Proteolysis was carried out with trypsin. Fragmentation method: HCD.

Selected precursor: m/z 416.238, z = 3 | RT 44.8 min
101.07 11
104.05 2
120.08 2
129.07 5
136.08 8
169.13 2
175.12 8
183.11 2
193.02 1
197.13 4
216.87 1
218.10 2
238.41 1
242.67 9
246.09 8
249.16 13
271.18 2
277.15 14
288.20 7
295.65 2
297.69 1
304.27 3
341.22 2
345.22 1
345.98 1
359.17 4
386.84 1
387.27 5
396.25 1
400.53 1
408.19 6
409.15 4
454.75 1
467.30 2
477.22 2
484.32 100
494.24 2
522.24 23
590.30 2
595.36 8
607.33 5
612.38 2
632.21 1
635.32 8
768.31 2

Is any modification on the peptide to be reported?
Modifications to report: none.

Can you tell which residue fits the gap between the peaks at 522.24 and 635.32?
The difference is 113.08, which corresponds to leucine or isoleucine (L/I), residue mass 113.08.

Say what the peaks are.
175.12,y1
288.20,y2
387.27,y3
484.32,y4
242.67,y4^2+
612.38,y5
277.15,b2
408.19,b3
522.24,b4
635.32,b5
271.18,y2-NH3
467.30,y4-NH3
595.36,y5-NH3
249.16,a2
494.24,a4
607.33,a5
169.13,int PV-CO
197.13,int PV
218.10,int MN-CO
246.09,int MN
359.17,int MNL
409.15,int YMN
101.07,immonium Q
104.05,immonium M
136.08,immonium Y

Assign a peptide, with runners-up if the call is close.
{"LYMNLQPVLR": "firm, 99%"}

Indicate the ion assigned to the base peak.
The signal at m/z 484.32 is annotated y4: the last 4 residues (PVLR), charge 1+.

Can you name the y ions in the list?
y1, y2, y3, y4 and y5.

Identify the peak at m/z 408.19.
m/z 408.19 is b3: the first 3 residues (LYM), charge 1+.